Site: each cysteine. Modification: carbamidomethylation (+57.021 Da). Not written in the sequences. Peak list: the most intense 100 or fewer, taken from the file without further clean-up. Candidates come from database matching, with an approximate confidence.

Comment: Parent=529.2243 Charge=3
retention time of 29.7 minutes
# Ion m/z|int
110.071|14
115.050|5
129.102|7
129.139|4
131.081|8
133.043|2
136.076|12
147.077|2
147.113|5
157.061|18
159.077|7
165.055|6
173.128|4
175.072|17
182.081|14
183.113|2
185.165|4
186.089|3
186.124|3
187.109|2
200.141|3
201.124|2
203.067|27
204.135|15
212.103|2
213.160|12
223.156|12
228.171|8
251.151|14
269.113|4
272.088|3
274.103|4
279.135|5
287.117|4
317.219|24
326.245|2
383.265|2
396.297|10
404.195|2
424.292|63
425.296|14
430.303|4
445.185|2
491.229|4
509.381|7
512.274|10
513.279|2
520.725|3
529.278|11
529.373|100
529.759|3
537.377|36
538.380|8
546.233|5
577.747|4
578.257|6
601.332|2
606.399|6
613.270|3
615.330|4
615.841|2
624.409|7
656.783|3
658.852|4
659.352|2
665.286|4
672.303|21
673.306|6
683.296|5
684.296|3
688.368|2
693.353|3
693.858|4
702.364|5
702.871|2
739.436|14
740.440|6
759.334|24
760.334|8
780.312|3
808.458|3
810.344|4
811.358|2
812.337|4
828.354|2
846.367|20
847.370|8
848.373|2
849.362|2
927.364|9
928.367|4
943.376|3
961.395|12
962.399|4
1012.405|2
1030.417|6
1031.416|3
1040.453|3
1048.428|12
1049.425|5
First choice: SDASANLDEHTASHM
Probability: 99%
Next best: none
Mods: none
Formula: C62H96N20O27S
Calculated monoisotopic mass: 1584.6474 Da
Precursor mass error: +2.3 ppm
Cleavages seen: 11 of 14
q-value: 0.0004
Protein match: Apolipoprotein Bb, tandem duplicate 1 isoform X1 (apobb.1, A0A8M2B7H0)
Termini: one end was not made by the enzyme
Residues the ladder does not order: S1-D2, A12-S13, H14-M15
Peaks accounted for: 110.071 H immonium | 175.072 a2 | 203.067 b2 | 274.103 b3 | 287.117 y2 | 445.185 y4 | 520.725 b10^2+ | 546.233 y5 | 577.747 y10^2+ | 613.270 y11^2+ | 656.783 y12^2+ | 665.286 y6-H2O | 683.296 y6 | 684.296 y6 isotope | 812.337 y7 | 927.364 y8 | 928.367 y8 isotope | 1040.453 y9

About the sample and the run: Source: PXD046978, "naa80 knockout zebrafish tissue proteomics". Sample from Danio rerio. The sample: material: gut; genotype: wild type. The digesting enzyme was trypsin. MS instrument: Orbitrap Exploris 480 | fragmentation: HCD.